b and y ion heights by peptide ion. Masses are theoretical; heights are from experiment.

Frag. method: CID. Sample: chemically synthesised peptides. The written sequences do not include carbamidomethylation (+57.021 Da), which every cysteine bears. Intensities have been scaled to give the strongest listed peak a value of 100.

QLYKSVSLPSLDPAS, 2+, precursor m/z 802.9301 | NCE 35
#1 (686.336,100) = y7
#2 (919.525,69) = b8
#3 (1331.721,21) = b12
#4 (750.409,11) = b14++
#5 (886.452,11) = y9
#6 (274.140,9) = y3
#7 (1216.694,9) = b11
#8 (719.409,8) = b6
#9 (389.167,6) = y4
#10 (403.724,3) = b7++
#11 (1072.552,3) = y11
#12 (1200.647,3) = y12
#13 (405.213,2) = b3
#14 (460.266,2) = b8++
#15 (502.251,2) = y5
#16 (589.283,2) = y6
#17 (600.827,2) = y12++
#18 (666.364,2) = b12++
#19 (682.359,2) = y13++
#20 (714.890,2) = b13++
#21 (985.520,2) = y10
#22 (1016.578,2) = b9
#23 (1103.609,2) = b10
#24 (1363.710,2) = y13

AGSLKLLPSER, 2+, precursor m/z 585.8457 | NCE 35
#1 (714.414,100) = y6
#2 (488.246,67) = y4
#3 (601.330,66) = y5
#4 (683.445,43) = b7
#5 (570.361,34) = b6
#6 (842.509,30) = y7
#7 (521.816,13) = y9++
#8 (329.182,11) = b4
#9 (421.758,11) = y7++
#10 (301.169,10) = y5++
#11 (457.277,10) = b5
#12 (996.572,9) = b10
#13 (550.327,7) = y10++
#14 (216.098,6) = b3
#15 (478.300,6) = y8++
#16 (175.119,3) = y1
#17 (391.194,3) = y3
#18 (780.498,2) = b8
#19 (498.790,1) = b10++

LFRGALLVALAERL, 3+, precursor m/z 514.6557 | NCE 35
#1 (471.300,100) = b9++
#2 (705.933,53) = b13++
#3 (488.283,52) = y4
#4 (527.842,33) = b10++
#5 (435.782,27) = b8++
#6 (417.261,26) = b3
#7 (601.367,23) = y5
#8 (563.361,22) = b11++
#9 (672.404,16) = y6
#10 (771.488,9) = b7
#11 (627.882,8) = b12++
#12 (941.593,8) = b9
#13 (386.247,7) = b7++
#14 (336.706,6) = y6++
#15 (870.556,6) = b8
#16 (301.187,5) = y5++
#17 (288.203,3) = y2
#18 (499.324,3) = y9++
#19 (442.782,2) = y8++
#20 (658.404,2) = b6

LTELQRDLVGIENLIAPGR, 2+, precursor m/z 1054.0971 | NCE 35
#1 (882.510,100) = y16++
#2 (1251.742,85) = y12
#3 (856.452,83) = b7
#4 (1367.753,70) = b12
#5 (740.441,58) = y7
#6 (1039.589,55) = y10
#7 (741.425,45) = b6
#8 (1366.769,30) = y13
#9 (1138.658,24) = y11
#10 (869.484,23) = y8
#11 (1779.001,20) = b16
#12 (400.230,19) = y4
#13 (1068.605,19) = b9
#14 (329.193,17) = y3
#15 (982.568,14) = y9
#16 (1707.964,14) = b15
#17 (969.536,13) = b8
#18 (1238.710,13) = b11
#19 (513.314,12) = y5
#20 (1481.796,11) = b13
#21 (626.398,10) = y6
#22 (1125.626,9) = b10
#23 (761.939,8) = y14++
#24 (797.944,8) = b14++
#25 (825.968,7) = y15++
#26 (1594.880,7) = b14
#27 (938.531,6) = b17++
#28 (997.555,4) = y18++
#29 (684.380,3) = b12++
#30 (854.486,3) = b15++
#31 (947.031,3) = y17++
#32 (1933.075,3) = b18
#33 (344.182,2) = b3
#34 (585.324,2) = b5
#35 (619.859,2) = b11++
#36 (890.004,2) = b16++
#37 (967.041,2) = b18++
#38 (1764.013,2) = y16
#39 (457.266,1) = b4
#40 (563.317,1) = b10++

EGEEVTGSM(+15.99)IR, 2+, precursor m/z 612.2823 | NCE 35
#1 (680.340,100) = y6
#2 (579.292,53) = y5
#3 (779.408,19) = y7
#4 (544.225,17) = b5
#5 (522.270,10) = y4
#6 (645.273,9) = b6
#7 (908.451,9) = y8
#8 (1094.515,8) = y10
#9 (435.238,7) = y3
#10 (288.203,6) = y2
#11 (445.157,5) = b4
#12 (1049.446,4) = b10
#13 (316.114,3) = b3
#14 (936.362,3) = b9
#15 (340.673,2) = y6++
#16 (702.294,2) = b7
#17 (789.326,2) = b8
#18 (519.250,1) = y9++

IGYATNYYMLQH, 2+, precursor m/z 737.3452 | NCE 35
#1 (691.323,100) = y5
#2 (1069.477,86) = y8
#3 (968.429,62) = y7
#4 (854.387,56) = y6
#5 (528.260,48) = y4
#6 (1140.514,41) = y9
#7 (397.219,24) = y3
#8 (652.292,21) = y10++
#9 (1077.471,13) = b9
#10 (334.176,12) = b3
#11 (620.304,12) = b6
#12 (783.367,12) = b7
#13 (946.430,12) = b8
#14 (405.213,10) = b4
#15 (1318.614,10) = b11
#16 (680.803,9) = y11++
#17 (1190.555,7) = b10
#18 (1360.599,7) = y11
#19 (506.261,6) = b5
#20 (284.135,5) = y2
#21 (1303.578,5) = y10
#22 (535.242,4) = y8++
#23 (570.761,3) = y9++